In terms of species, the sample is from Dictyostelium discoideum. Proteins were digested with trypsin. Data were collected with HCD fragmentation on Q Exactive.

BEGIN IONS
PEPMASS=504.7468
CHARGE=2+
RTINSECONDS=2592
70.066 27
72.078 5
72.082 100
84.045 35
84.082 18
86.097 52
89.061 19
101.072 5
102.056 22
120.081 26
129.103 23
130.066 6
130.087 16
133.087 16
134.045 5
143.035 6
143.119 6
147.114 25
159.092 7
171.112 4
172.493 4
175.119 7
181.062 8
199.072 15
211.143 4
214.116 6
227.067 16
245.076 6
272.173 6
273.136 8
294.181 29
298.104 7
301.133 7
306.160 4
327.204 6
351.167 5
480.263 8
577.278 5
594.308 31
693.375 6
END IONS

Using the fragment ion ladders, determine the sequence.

Precursor m/z 504.7468 at 2+ works out to 1007.479 Da neutral mass.

With water plus a proton (19.018) as the starting point, the y ladder from the C-terminus reads:
y1 147.114: +128.096 = K
y2 294.181: +147.067 = F
y3 480.263: +186.082 = W
y4 594.308: +114.045 = N
y5 693.375: +99.067 = V
Intact peptide (MH+) less the final y ion: 315.11 = a gap that may be E + W (this step gives no order)

Result: <315.11>VNWFK, incomplete where a mass is shown.

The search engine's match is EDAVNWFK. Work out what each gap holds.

315.11 = EDA (calculated 315.107)
Its calculated mass is 1007.471 Da, and the precursor gives 1007.479.

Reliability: 0.99
Peak annotations:
ion	m/z
imm(V)	72.08
imm(E-H2O)	84.05
imm(K-NH3)	84.08
a1	102.06
imm(F)	120.08
y1-H2O	129.10
y1-NH3	130.09
internal-AV-CO	143.12
y1	147.11
imm(W)	159.09
internal-AV	171.11
b2-H2O	227.07
b2	245.08
internal-NW-CO	273.14
y2	294.18
b3-H2O	298.10
internal-NW	301.13
y3	480.26
y4-NH3	577.28
y4	594.31
y5	693.38